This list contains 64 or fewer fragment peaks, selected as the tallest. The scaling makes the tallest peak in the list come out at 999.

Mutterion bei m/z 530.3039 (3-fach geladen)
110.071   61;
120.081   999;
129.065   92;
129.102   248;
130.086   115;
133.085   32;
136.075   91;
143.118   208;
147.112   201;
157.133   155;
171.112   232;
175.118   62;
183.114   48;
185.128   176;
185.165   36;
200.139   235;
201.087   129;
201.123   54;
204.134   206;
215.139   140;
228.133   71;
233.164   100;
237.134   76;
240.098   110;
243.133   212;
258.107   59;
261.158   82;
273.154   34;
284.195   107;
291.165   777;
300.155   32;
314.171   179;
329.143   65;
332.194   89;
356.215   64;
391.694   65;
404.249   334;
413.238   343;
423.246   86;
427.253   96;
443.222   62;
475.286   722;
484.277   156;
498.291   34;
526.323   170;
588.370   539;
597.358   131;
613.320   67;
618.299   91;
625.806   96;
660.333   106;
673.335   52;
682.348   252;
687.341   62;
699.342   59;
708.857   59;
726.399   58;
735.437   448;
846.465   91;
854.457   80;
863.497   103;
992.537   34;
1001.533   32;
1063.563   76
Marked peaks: 147.11 y1; 204.13 y2; 291.17 y3; 404.25 y4; 475.29 y5; 588.37 y6; 735.44 y7; 863.50 y8; 992.54 y9; 171.11 b2; 284.20 b3; 413.24 b4; 526.32 b5; 597.36 b6; 726.40 b7; 854.46 b8; 1001.53 b9; 129.10 y1-H2O; 130.09 y1-NH3; 273.15 y3-H2O; 846.47 y8-NH3; 423.25 y8-H2O++; 143.12 a2; 157.13 int AI-CO; 183.11 int IS-H2O; 185.13 int AI; 201.09 int AE; 201.12 int IS; 215.14 int IE-CO; 233.16 int FL-CO; 240.10 int EQ-H2O; 243.13 int IE; 258.11 int EQ; 261.16 int FL; 314.17 int AIE; 329.14 int AEQ; 332.19 int FLA; 356.22 int IEI; 427.25 int AIEI; 120.08 imm. F
Peptide: VAIEIAEQFLAISGK (99%)
Modifications: none
Backbone bonds with an ion: 13 of 14
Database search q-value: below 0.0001
Protein: D-3-phosphoglycerate dehydrogenase (100116297, A0A7M7G255)
Species: Nasonia vitripennis
Measured neutral mass: 1587.890 Da
Order not fixed by the main ion series: V1-A2

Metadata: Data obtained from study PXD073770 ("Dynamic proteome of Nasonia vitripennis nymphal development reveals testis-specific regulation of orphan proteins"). The sample was prepared from Nasonia vitripennis. Digest: trypsin. Data were collected on Q Exactive HF.